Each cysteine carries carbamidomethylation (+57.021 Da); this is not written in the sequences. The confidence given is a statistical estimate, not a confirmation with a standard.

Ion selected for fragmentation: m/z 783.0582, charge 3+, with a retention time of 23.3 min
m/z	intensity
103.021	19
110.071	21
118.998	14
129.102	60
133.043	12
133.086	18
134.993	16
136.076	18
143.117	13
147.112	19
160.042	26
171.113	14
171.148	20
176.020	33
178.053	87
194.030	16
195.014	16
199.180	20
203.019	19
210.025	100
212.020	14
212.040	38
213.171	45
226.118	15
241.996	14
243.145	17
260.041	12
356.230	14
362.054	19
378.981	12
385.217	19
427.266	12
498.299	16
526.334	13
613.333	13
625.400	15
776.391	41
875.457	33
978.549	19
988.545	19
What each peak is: 147.11 -> y1, 385.22 -> y3, 498.30 -> y4, 613.33 -> y5, 776.39 -> y6, 875.46 -> y7, 988.55 -> y8, 243.15 -> b2, 356.23 -> b3, 427.27 -> b4, 526.33 -> b5, 625.40 -> b6, 129.10 -> y1-H2O, 226.12 -> b2-NH3, 110.07 -> H immonium, 133.04 -> C(cam) immonium, 136.08 -> Y immonium
Peptide: NKLAVVDENDTCLVYDIHTK - firm, 99%
Mods: only the fixed ones | Theoretical neutral mass: 2346.1526 Da | Mass error: +0.1 ppm | Share of listed intensity explained: 37% | Cleavages seen: 12 of 19 | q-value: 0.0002 | Measured neutral mass: 2346.153 Da | Stretches of unproven order: N1-K2, D7-C12, H18-T19

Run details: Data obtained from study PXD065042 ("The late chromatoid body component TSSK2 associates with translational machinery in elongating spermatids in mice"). The sample was prepared from Mus musculus. Conditions of this sample: strain: C57BL/6; material: testis lysate; treatment: anti-TSSK2 immunoprecipitation; extract: co-immunoprecipitation on Protein G beads. Digest: trypsin. Spectra from Q Exactive HF, fragmentation method HCD.